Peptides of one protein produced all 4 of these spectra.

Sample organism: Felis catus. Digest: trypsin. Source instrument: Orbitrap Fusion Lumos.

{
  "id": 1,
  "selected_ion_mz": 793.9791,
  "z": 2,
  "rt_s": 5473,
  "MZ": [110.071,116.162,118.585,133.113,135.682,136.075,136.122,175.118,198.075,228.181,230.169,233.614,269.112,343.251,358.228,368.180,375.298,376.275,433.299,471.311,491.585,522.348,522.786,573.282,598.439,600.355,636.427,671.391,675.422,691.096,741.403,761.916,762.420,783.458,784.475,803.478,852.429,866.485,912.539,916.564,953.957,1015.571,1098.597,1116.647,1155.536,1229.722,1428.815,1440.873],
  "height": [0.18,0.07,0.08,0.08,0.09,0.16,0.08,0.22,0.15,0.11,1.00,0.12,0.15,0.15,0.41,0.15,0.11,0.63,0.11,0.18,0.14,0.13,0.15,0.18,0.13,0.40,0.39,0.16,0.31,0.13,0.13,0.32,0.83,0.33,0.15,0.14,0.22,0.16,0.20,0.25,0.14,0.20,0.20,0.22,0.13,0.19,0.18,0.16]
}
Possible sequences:
1. [TMT6plex]-QIEALQGEIK[TMT6plex] [firm, 99%]
Marked peaks: y1 376.28, y4 675.42, y5 803.48, y6 916.56, y8 1116.65, y9 1229.72, b1 358.23, b2 471.31, b3 600.36, b4 671.39, b5 784.48, b6 912.54, b8 1098.60, whole tag 230.17

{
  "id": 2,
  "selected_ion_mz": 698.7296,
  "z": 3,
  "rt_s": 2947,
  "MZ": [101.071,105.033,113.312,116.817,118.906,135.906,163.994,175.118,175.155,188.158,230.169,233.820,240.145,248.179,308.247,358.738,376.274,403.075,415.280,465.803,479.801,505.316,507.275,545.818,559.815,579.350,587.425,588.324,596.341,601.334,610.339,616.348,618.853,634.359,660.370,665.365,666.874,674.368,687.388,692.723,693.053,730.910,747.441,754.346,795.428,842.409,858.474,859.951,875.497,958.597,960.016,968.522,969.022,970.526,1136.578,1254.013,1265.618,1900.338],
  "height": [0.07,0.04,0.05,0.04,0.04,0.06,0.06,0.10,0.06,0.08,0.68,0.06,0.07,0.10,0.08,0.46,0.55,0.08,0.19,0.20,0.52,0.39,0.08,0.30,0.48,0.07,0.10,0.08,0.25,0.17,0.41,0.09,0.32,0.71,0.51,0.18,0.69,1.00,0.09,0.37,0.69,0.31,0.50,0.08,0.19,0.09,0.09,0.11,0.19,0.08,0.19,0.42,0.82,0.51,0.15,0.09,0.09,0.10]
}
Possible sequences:
1. [TMT6plex]-K[TMT6plex]ELEC[Carbamidomethyl]TQLEEK[TMT6plex] [firm, 99%]
Marked peaks: y1 376.27, y2 505.32, y3 634.36, y4 747.44, y5 875.50, y7 1136.58, y8 1265.62, b1 587.43, b2^2 358.74, b3^2 415.28, b4 958.60, b4^2 479.80, b5^2 559.82, b6^2 610.34, b7^2 674.37, b8^2 730.91, b9^2 795.43, b10^2 859.95, y3-H2O 616.35, y5-NH3 858.47, b6-H2O^2 601.33, b7-H2O^2 665.37, p-H2O^3 692.72, p-NH3^3 693.05, imm(Q) 101.07, whole tag 230.17

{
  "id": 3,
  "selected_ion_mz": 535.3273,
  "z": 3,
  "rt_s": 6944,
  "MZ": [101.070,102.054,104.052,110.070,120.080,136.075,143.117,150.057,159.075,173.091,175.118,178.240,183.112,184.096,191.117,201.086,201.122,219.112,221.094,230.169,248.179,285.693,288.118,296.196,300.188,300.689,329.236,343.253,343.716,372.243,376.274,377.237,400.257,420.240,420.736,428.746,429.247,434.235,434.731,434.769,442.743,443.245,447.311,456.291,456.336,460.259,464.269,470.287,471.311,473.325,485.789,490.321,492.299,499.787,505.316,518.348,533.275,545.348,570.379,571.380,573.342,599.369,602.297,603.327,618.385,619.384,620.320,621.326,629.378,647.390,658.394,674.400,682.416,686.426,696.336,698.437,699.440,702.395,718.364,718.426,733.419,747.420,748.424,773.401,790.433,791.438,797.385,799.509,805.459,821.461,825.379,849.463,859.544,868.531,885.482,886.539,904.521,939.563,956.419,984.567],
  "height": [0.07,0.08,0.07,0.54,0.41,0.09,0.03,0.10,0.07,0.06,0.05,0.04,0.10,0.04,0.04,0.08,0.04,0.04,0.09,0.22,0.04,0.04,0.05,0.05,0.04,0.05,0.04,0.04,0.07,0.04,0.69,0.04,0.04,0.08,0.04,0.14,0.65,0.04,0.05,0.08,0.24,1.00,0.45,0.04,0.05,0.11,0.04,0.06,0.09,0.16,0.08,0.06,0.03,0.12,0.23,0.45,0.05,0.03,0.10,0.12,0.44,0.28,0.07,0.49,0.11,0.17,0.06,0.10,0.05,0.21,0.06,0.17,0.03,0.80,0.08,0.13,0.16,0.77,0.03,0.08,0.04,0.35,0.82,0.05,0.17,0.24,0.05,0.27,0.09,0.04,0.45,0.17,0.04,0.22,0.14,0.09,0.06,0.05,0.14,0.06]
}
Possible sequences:
1. [TMT6plex]-TELLLSAEAAK[TMT6plex] [firm, 99%]
Marked peaks: y1 376.27, y2 447.31, y3 518.35, y4 647.39, y5 718.43, y6 805.46, b2 460.26, b3 573.34, b4 686.43, b5 799.51, b6 886.54, y4-H2O 629.38, b6-H2O 868.53, b7-H2O 939.56, a3 545.35, int(SAE) 288.12, imm(E) 102.05, whole tag 230.17

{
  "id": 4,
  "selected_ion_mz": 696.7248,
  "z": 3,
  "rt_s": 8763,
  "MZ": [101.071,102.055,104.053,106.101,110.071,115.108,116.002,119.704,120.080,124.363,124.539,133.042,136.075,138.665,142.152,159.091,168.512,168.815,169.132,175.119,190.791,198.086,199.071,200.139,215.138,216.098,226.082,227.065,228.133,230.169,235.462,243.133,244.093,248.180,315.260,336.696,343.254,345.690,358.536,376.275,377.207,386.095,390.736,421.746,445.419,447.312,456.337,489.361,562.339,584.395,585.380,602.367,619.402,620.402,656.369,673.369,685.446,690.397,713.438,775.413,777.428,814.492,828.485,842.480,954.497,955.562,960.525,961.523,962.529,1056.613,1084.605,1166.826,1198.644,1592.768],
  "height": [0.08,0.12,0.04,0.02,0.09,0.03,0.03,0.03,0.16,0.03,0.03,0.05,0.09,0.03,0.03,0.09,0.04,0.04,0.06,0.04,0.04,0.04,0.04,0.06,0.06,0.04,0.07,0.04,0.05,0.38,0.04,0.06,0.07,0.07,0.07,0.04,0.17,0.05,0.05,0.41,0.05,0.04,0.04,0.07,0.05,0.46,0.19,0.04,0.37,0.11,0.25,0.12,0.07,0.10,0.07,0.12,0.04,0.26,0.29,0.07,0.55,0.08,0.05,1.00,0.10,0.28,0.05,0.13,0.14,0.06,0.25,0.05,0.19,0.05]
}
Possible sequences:
1. [TMT6plex]-ILEQEIENLSQDAK[TMT6plex] [firm, 99%]
Marked peaks: y1 376.28, y2 447.31, y3 562.34, y4 690.40, y5 777.43, b1 343.25, b2 456.34, b3 585.38, b4 713.44, b5 842.48, b6 955.56, b7 1084.61, b8 1198.64, y4-NH3 673.37, y4-H2O^2 336.70, a1 315.26, a4 685.45, a7 1056.61, int(SQ-H2O) 198.09, int(NL-CO) 200.14, int(LE-CO) 215.14, int(SQ) 216.10, int(EN-H2O) 226.08, int(NL) 228.13, int(LE) 243.13, int(EN) 244.09, imm(Q) 101.07, imm(E) 102.06, whole tag 230.17

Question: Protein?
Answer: Early endosome antigen 1 (EEA1, A0ABI7XHW7).

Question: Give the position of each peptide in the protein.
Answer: KELECTQLEEK (313-323), TELLLSAEAAK (647-657), ILEQEIENLSQDAK (818-831), QIEALQGEIK (981-990).

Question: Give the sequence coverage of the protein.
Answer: They account for 46 of the protein's 1418 residues (3%).